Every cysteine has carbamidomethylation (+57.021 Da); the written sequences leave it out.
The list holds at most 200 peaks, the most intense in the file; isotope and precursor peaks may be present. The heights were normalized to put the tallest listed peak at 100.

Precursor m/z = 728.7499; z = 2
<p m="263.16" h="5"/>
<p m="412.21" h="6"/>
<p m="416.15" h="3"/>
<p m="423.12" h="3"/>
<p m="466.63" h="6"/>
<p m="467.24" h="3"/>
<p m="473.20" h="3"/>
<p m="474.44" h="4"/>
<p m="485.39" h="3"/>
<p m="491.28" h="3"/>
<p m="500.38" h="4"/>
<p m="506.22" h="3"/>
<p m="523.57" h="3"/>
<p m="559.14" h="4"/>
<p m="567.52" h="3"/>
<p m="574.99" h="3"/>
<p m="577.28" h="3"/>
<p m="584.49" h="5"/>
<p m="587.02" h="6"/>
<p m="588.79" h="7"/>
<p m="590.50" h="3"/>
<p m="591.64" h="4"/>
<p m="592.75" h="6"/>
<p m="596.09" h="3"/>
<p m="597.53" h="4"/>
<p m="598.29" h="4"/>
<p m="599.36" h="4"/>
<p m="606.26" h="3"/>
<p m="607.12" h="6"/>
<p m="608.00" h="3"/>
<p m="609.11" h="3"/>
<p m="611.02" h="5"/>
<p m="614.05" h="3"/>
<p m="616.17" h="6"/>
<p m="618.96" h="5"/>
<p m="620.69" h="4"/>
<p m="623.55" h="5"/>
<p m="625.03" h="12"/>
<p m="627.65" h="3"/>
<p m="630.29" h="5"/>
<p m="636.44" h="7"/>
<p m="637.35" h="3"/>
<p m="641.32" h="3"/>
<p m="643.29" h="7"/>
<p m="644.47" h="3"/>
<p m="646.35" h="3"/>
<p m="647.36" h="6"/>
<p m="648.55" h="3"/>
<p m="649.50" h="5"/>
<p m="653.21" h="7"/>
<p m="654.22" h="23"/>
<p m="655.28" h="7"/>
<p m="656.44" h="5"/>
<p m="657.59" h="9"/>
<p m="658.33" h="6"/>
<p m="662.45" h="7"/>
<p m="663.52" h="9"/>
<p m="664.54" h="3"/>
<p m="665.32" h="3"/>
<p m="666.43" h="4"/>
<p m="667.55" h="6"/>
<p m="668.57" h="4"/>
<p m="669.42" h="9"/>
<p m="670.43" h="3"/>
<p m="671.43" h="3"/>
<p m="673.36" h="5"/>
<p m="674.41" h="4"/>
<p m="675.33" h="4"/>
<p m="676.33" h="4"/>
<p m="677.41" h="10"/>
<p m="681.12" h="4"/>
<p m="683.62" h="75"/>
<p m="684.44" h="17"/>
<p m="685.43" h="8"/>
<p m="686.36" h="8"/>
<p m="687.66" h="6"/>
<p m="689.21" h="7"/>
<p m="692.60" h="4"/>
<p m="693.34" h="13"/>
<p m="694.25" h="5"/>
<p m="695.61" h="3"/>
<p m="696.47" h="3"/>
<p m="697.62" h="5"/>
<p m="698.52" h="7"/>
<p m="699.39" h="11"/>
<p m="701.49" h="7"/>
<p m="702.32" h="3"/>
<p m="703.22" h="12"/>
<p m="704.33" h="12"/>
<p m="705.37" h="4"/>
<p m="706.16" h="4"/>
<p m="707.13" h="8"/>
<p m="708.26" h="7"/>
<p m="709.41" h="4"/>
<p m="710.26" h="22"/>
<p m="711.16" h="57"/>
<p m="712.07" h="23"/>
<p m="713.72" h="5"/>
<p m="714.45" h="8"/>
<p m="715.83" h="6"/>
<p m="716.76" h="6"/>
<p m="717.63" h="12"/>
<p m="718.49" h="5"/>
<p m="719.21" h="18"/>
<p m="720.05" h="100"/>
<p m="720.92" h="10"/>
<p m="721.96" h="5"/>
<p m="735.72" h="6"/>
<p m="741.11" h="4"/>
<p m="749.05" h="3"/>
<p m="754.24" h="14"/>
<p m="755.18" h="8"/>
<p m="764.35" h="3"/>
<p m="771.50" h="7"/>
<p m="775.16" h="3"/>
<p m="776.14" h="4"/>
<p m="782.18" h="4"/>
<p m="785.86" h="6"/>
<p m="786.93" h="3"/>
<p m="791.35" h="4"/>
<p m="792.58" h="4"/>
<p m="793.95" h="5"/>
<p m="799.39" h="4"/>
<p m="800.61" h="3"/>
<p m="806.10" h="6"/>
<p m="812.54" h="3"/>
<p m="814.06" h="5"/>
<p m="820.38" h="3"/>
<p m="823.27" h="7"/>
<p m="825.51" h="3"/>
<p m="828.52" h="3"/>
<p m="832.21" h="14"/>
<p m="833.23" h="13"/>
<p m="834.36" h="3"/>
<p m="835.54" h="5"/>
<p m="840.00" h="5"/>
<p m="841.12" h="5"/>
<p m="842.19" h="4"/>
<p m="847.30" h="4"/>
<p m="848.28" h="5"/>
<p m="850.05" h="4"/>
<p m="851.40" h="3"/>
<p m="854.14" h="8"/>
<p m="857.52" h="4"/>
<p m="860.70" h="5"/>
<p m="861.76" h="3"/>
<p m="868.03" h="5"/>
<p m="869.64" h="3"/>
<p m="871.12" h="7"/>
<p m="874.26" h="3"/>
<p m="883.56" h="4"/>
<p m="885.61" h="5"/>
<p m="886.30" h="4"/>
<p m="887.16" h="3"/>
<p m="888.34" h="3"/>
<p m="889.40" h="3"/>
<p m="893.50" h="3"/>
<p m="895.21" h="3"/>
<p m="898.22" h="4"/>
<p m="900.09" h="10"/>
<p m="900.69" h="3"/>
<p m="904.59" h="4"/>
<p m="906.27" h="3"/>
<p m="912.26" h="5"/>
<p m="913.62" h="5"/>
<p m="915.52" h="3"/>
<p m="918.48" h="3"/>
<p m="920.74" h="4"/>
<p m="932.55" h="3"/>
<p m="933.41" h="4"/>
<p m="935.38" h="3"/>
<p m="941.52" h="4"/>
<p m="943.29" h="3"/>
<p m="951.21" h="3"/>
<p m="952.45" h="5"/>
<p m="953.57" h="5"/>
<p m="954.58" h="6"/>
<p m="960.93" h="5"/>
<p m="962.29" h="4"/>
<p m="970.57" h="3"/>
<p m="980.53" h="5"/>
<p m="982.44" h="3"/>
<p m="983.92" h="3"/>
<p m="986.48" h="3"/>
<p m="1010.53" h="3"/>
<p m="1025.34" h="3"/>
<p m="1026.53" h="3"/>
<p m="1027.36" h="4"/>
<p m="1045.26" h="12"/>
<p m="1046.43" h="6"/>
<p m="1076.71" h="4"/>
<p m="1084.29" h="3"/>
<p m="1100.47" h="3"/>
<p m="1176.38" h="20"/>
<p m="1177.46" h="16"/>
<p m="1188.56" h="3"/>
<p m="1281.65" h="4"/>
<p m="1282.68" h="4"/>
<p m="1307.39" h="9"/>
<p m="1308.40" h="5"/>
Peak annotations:
  720.05 precursor-H2O²⁺
  1176.38 b10
  1177.46 b10 isotope
  754.24 b6
  832.21 y7
  1045.26 b9
  703.22 y6
  625.03 b5
  1307.39 b11
  755.18 b6 isotope
  823.27 b7-H2O
  616.17 y5
  1046.43 b9 isotope
  607.12 b5-H2O
  1308.40 b11 isotope
  559.14 y4
  898.22 b8
  608.00 b5-H2O isotope
Sequence: CDEGYESGFMMM 99%
PTMs: only the fixed ones
Elemental formula: C59H85N13O22S4
Mass error: +2.6 ppm
Explained intensity: 20%
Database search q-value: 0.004
Observed mass: 1455.485 Da
Peptide ends: one end was not made by the enzyme

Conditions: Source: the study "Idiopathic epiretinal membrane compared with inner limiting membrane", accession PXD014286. Species of origin: Homo sapiens. The sample: material: epiretinal membrane; clinical group: idiopathic epiretinal membrane. Enzyme: trypsin. Peptides were fragmented with CID and the spectra were recorded on Orbitrap Fusion. Fragment tolerance: 0.5 m/z.